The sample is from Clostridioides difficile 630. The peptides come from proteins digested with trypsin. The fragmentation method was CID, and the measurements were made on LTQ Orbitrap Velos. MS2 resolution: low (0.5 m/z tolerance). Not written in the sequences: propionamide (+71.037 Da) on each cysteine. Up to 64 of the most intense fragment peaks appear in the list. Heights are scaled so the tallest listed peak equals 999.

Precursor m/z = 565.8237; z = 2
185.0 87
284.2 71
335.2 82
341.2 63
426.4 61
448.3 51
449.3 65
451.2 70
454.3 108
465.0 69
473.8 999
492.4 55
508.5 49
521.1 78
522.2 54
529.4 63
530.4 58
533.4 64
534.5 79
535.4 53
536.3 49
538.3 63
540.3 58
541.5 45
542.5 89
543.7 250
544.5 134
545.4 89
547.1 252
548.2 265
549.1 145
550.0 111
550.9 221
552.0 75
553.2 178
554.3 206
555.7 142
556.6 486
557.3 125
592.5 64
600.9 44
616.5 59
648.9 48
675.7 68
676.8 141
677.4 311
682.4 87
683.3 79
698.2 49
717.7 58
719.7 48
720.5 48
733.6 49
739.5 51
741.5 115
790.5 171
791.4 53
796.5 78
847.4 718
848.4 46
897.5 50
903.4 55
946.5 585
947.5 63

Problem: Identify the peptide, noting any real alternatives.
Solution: AIVGLNDITSK 99%

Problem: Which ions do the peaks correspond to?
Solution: {"y9²⁺": 473.8, "y8": 847.4, "y9": 946.5, "prec-H2O²⁺": 556.6, "y6": 677.4, "y7": 790.5, "b5": 454.3, "b2": 185.0, "y3": 335.2, "b8": 796.5, "b3": 284.2, "b4": 341.2, "y9+i": 947.5, "y7+i": 791.4, "y4": 448.3, "b9": 897.5, "y8+i": 848.4}

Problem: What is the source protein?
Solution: Phosphoenolpyruvate-protein phosphotransferase (ptsI, Q183J1), residues 200 to 210.

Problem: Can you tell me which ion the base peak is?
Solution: m/z 473.8 corresponds to y9²⁺, i.e. the last 9 residues (VGLNDITSK), charge 2+.

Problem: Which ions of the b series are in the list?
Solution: b2, b3, b4, b5, b8 and b9.